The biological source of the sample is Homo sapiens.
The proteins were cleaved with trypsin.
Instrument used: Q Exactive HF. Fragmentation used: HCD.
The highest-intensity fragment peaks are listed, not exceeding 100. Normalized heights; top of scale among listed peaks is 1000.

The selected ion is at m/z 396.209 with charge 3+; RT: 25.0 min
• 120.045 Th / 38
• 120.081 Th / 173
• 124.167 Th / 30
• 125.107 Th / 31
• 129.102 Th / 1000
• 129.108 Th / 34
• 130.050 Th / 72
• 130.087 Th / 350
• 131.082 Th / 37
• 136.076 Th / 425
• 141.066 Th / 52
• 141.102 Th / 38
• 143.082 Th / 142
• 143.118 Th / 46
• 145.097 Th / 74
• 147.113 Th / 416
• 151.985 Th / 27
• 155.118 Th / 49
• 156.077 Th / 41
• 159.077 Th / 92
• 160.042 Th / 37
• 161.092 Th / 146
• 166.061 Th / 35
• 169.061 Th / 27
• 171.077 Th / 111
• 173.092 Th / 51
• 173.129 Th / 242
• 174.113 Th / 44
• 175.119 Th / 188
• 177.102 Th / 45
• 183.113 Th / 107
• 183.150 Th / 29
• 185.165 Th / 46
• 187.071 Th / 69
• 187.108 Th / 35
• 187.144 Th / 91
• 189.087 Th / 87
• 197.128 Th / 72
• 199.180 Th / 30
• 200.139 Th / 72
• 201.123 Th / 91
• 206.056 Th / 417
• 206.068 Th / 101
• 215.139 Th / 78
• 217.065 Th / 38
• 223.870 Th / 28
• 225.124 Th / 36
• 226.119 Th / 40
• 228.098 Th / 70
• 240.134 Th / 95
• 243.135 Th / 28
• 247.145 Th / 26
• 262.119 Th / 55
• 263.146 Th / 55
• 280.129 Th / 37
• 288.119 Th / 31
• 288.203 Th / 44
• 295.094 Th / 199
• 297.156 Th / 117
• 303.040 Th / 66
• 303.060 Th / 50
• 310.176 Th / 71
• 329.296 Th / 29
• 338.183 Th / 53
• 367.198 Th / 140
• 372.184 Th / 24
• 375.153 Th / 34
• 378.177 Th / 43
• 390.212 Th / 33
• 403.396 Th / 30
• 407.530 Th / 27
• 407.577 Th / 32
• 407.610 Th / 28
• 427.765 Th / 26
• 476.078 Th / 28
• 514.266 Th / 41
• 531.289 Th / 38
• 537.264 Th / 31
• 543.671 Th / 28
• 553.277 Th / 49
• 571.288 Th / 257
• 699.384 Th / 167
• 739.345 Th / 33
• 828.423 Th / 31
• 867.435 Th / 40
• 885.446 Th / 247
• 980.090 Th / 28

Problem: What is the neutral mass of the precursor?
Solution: Evaluating 3 × (m/z − 1.00728) gives 1185.605 Da.

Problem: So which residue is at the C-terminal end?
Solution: K, lysine.

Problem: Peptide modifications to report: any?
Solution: No modification to report.

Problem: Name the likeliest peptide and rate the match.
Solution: LSTGEKGFGYK
Estimated confidence: firm

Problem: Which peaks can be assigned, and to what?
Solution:
- F immonium, 120.081
- y1-18, 129.102
- y1-17, 130.087
- Y immonium, 136.076
- y1, 147.113
- a2, 173.129
- b2-18, 183.113
- b2, 201.123
- int. GFG, 262.119
- int. TGE, 288.119
- y2, 310.176
- y3, 367.198
- int. STGE, 375.153
- int. KGFG, 390.212
- y4, 514.266
- y10^2, 537.264
- y5, 571.288
- y6, 699.384
- y7, 828.423
- y8-18, 867.435
- y8, 885.446

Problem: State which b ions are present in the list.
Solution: b2.

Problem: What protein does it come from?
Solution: Peptidyl-prolyl cis-trans isomerase A (PPIA, P62937), residues 39 to 49.

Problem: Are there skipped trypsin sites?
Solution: 1 (after K6).